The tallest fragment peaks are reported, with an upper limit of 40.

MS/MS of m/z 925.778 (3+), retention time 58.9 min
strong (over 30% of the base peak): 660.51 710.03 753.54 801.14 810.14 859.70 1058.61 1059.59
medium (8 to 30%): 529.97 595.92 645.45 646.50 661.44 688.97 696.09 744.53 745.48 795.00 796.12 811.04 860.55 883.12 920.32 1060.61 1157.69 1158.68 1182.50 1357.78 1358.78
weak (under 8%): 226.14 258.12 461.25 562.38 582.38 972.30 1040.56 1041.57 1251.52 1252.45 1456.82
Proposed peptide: RENFC(+305.07)NIHVSLVPQLSATGEQK, 35%; alternatively something unlisted, 65%
Precursor neutral mass: 2774.312 Da
Assignments: y4 (461.25), y10²⁺ (529.97), y5 (562.38), b8²⁺ (660.51), b9²⁺ (710.03), b10²⁺ (753.54), b11-H2O²⁺ (801.14), b11²⁺ (810.14), b12²⁺ (859.70), b14²⁺ (972.30), y10-H2O (1040.56), y10 (1058.61), y10 iso1 (1059.59), y11 (1157.69), y11 iso1 (1158.68), b7 (1182.50), b20²⁺ (1251.52), y13 (1357.78), y13 iso1 (1358.78), y14 (1456.82)

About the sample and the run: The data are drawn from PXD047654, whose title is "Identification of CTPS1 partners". Biological source: Homo sapiens. Sample conditions: strain: HEK293T; material: cells; extract: GFP-Trap immunoprecipitate, on-bead tryptic digest. Proteins were digested with trypsin. For these measurements the instrument was Orbitrap Fusion and fragmentation was done by HCD. Fragments were measured at unit resolution, so match them within 0.5 m/z.